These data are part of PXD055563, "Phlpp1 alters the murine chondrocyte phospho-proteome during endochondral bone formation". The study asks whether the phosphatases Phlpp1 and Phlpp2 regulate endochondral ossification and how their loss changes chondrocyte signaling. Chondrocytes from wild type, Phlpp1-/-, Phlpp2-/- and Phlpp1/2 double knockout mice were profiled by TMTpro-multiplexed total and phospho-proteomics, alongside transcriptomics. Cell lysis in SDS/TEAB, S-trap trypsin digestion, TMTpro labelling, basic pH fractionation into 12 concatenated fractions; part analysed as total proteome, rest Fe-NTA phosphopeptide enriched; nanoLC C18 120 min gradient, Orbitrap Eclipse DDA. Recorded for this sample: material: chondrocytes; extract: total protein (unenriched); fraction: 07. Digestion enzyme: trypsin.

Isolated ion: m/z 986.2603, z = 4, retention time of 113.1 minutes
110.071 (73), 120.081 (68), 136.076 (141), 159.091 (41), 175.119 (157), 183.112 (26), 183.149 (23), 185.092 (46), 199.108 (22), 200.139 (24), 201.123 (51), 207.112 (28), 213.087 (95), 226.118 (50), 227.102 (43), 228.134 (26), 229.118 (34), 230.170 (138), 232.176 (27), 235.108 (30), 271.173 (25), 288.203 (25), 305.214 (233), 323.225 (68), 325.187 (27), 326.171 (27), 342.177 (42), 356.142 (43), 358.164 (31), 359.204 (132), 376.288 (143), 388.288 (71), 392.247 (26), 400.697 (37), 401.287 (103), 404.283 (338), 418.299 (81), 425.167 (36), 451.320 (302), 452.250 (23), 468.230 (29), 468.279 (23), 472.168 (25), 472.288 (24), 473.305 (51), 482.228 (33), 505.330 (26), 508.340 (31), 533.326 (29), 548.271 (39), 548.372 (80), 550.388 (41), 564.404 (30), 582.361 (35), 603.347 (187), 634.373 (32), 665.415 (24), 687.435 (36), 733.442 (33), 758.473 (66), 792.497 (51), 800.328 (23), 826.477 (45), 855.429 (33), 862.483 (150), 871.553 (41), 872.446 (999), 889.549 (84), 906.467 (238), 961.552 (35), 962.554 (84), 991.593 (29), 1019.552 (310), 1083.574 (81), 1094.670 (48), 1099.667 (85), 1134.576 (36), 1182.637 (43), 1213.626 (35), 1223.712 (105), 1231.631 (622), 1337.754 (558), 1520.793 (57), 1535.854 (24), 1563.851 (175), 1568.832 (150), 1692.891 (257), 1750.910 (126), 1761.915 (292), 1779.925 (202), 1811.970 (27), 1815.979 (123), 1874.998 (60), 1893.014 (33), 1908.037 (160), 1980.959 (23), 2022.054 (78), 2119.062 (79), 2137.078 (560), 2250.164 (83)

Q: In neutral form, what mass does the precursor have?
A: Evaluating 4 × (m/z − 1.00728) gives 3941.012 Da.

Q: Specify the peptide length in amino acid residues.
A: Length: 29 residues.

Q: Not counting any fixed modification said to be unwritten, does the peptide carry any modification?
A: Yes, list a TMTpro tag on the N-terminus and a TMTpro tag on K3.

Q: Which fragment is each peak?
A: 175.12 (y1+ +R) | 359.20 (y3+ +PS) | 472.29 (y4+ +I) | 906.47 (y8+) | 1019.55 (y9+ +L) | 1134.58 (y10+ +D) | 1231.63 (y11+ +P) | 404.28 (b1+ +[+304.2071]-V) | 533.33 (b2+ +E) | 1094.67 (b4+ +K[+304.2071]E) | 1223.71 (b5+ +E) | 1337.75 (b6+ +N) | 1563.85 (b8+ +PE) | 1692.89 (b9+ +E) | 1779.93 (b10+ +S) | 1893.01 (b11+ +I) | 2022.05 (b12+ +E) | 2137.08 (b13+ +D) | 2250.16 (b14+ +I) | 342.18 (y3-NH3+) | 228.13 (y4-NH3++) | 1213.63 (y11-H2O+) | 1761.92 (b10-H2O+) | 1875.00 (b11-H2O+) | 2119.06 (b13-H2O+) | 376.29 (a1+) | 505.33 (a2+) | 1535.85 (a8+) | 183.11 (int. SI-H2O) | 185.09 (int. PS) | 199.11 (int. PE-CO) | 201.12 (int. SI) | 207.11 (int. YA-CO) | 213.09 (int. PD) | 227.10 (int. PE) | 229.12 (int. DI) | 235.11 (int. YA) | 325.19 (int. NIP) | 326.17 (int. IPD) | 358.16 (int. IED) | 548.27 (int. PSSYI) | 136.08 (imm. Y) | 305.21 (whole tag)

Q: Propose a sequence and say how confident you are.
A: [+304.2071]-VEK[+304.2071]EENPEESIEDIYANIPDLPSSYIPSR
Probability: 99%

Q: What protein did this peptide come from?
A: Palmdelphin (Palmd, Q9JHU2), residues 126 to 154.